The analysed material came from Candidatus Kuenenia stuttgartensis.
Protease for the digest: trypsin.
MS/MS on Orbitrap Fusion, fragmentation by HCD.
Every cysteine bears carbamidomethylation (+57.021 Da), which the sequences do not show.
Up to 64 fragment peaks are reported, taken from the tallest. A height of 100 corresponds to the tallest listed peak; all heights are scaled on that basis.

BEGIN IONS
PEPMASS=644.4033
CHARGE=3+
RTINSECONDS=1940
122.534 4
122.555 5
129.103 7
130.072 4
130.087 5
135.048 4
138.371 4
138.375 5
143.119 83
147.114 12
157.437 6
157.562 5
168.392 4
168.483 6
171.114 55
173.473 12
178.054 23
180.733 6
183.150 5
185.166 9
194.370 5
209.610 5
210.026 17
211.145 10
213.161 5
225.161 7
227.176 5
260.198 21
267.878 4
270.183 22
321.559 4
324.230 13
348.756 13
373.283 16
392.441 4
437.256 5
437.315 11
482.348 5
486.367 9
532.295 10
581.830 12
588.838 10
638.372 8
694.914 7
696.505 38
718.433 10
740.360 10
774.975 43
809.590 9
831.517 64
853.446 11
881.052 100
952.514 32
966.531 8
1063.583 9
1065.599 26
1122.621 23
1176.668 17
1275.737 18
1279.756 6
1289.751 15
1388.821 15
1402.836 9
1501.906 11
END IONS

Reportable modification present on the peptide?
No, there is none to report.

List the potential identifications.
AVVLLRPEEDIPLIIIK
Reliability: 99%
Other contenders: nothing close

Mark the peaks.
129.103: y1-H2O; 130.087: y1-NH3; 143.119: a2; 147.114: y1; 171.114: b2; 183.150: internal IP-CO; 185.166: internal VL-CO; 211.145: internal IP; 213.161: internal VL; 227.176: internal LL; 260.198: y2; 270.183: b3; 324.230: internal IPL; 348.756: y6(2+); 373.283: y3; 437.315: internal IPLI; 482.348: internal VLLR; 486.367: y4; 696.505: y6; 718.433: y12(2+); 774.975: y13(2+); 809.590: y7; 831.517: y14(2+); 881.052: y15(2+); 1122.621: b10; 1279.756: y11

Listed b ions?
b2, b3 and b10.